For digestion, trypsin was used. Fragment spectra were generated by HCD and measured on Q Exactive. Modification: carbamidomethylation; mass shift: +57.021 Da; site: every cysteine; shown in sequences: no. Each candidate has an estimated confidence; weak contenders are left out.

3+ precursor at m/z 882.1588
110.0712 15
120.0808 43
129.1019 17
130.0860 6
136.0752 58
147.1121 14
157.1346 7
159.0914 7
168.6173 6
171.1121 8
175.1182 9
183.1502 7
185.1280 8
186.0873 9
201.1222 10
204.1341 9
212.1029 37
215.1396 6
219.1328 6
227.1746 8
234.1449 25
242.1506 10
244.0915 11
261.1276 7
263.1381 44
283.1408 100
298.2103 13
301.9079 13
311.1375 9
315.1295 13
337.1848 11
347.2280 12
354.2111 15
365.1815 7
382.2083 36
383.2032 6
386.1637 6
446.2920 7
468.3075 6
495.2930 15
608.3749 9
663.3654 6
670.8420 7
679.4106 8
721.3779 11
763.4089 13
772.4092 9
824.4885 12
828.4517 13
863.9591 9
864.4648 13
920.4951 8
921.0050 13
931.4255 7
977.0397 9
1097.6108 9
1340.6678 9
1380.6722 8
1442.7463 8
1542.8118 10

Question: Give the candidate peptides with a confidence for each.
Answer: YFPNAVILALTTNETTAHQLVLSK
Estimated confidence: fairly high, 90%
Next best: none found

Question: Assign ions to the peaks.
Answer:
y1 147.1121
y2 234.1449
y3 347.2280
y4 446.2920
y7 824.4885
y10 1097.6108
y12++ 670.8420
y13++ 721.3779
y14 1542.8118
y15++ 828.4517
y16++ 863.9591
y17++ 920.4951
y18++ 977.0397
b2 311.1375
y1-H2O 129.1019
y1-NH3 130.0860
y4-NH3++ 215.1396
y14-NH3++ 763.4089
a2 283.1408
int. AV 171.1121
int. LA 185.1280
int. NA 186.0873
int. LS 201.1222
int. IL 227.1746
int. NE 244.0915
int. ILA 298.2103
immonium H 110.0712
immonium F 120.0808
immonium Y 136.0752
y16++ 13C 864.4648
y17++ 13C 921.0050